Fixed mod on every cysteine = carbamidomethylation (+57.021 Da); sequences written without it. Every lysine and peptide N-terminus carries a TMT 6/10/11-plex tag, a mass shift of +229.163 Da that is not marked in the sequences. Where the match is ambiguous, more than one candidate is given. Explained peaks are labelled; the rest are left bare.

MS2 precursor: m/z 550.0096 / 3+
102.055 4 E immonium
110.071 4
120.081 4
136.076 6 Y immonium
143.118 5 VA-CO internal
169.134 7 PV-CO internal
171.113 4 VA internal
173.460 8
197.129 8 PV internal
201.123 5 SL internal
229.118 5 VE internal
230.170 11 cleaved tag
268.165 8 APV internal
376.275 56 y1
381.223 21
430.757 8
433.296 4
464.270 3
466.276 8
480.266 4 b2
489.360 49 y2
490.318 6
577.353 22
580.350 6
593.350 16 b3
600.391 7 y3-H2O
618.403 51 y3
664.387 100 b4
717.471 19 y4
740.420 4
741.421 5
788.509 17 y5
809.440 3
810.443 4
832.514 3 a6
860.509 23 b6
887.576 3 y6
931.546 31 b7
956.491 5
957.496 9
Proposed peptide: YSLAPVAVELK (confident, 99%)
Molecular formula: C72[13C]8H132N14[15N]2O20 | Calculated monoisotopic mass: 1647.0013 Da | Bond coverage: 9 of 10 | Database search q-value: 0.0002 | Protein: Phosphoglycerate kinase 2 (PGK2, P07205) | Precursor neutral mass: 1647.007 Da | Residues the ladder does not order: Y1-S2

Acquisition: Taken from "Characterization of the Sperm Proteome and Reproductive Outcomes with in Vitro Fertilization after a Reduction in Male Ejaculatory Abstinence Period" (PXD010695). In terms of species, the sample is from Homo sapiens. Experimental condition: material: sperm from semen; clinical group: normal. Proteins were cut into peptides with trypsin. The peptide ions were fragmented by HCD; the mass spectrometer was Orbitrap Fusion.